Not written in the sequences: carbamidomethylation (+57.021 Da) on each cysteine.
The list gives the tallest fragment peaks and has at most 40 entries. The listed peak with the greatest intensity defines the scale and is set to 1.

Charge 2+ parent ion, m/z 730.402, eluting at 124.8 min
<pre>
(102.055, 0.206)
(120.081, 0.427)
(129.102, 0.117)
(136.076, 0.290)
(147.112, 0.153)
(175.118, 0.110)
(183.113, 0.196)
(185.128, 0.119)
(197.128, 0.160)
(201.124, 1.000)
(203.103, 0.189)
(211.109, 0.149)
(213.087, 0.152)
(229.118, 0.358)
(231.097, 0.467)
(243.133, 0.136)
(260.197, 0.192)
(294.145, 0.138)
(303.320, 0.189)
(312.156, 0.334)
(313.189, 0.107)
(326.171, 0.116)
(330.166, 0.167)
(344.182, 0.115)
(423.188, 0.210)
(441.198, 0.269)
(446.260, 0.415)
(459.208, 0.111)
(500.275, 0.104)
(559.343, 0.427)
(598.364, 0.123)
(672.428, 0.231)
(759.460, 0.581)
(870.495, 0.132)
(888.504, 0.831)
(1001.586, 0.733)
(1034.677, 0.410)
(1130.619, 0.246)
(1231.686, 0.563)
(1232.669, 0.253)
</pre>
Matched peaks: y(1) +K = 147.112; y(2) +L = 260.197; y(4) +GE = 446.260; y(5) +L = 559.343; y(6) +I = 672.428; y(7) +S = 759.460; y(8) +E = 888.504; y(9) +L = 1001.586; y(10) +E = 1130.619; y(11) +T = 1231.686; b(2) +EV = 229.118; b(3) +T = 330.166; b(4) +E = 459.208; y(1)-H2O = 129.102; y(8)-H2O = 870.495; b(2)-H2O = 211.109; b(3)-H2O = 312.156; b(4)-H2O = 441.198; a(1) = 102.055; a(2) = 201.124; int(TE-CO) = 203.103; int(TE-H2O) = 213.087; int(TE) = 231.097; int(EL) = 243.133; int(TEL-H2O) = 326.171; int(TEL) = 344.182
Top candidate: EVTELESILGELK
ID confidence: 0.99
PTMs: none; Formula: C64H110N14O24; Calculated mass: 1458.7817 Da; Bond coverage: 10 of 12; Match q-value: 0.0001; Precursor neutral mass: 1458.789 Da; Stretches of unproven order: E1-V2, G10-E11

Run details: Cleavage enzyme: trypsin. Method used for fragmentation: HCD.